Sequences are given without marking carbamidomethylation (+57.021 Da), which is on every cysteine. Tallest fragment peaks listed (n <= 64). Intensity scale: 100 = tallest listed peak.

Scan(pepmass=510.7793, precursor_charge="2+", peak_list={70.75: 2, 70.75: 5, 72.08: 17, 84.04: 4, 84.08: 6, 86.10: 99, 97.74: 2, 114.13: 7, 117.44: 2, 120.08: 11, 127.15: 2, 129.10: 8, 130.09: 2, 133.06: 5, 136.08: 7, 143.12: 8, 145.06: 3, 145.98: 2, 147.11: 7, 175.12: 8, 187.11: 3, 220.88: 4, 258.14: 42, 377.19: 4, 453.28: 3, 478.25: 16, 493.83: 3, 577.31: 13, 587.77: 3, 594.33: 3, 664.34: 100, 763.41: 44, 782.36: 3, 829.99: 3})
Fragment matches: 175.12 is y1 +R, 377.19 is y3 +MA, 478.25 is y4 +T, 577.31 is y5 +V, 664.34 is y6 +S, 763.41 is y7 +V, 145.06 is b2 +SG, 258.14 is b3 +L, 187.11 is internal VS, 72.08 is imm(V), 86.10 is imm(L/I)
Likeliest peptide: SGLVSVTMAR (0.99)
Elemental formula: C42H77N13O14S; Calculated mass: 1019.5434 Da; Error: +0.7 ppm; Bonds covered: 7 of 9; Measured neutral mass: 1019.544 Da

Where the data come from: Organism(s): Flavobacterium johnsoniae. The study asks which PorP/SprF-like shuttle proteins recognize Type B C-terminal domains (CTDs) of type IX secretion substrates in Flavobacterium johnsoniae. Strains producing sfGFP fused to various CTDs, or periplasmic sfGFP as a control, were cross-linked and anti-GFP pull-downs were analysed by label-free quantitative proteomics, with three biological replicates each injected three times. Recorded for this sample: strain: CJ1827 (streptomycin-resistant derivative of ATCC 17061); material: cell lysate; medium: Casitone Yeast Extract (CYE); extract: anti-GFP co-immunoprecipitation after DSSO cross-linking. Proteins were proteolysed with trypsin. These spectra were measured on Q Exactive Plus. Processing: isotope clusters collapsed and converted to charge 1; other peaks left as measured.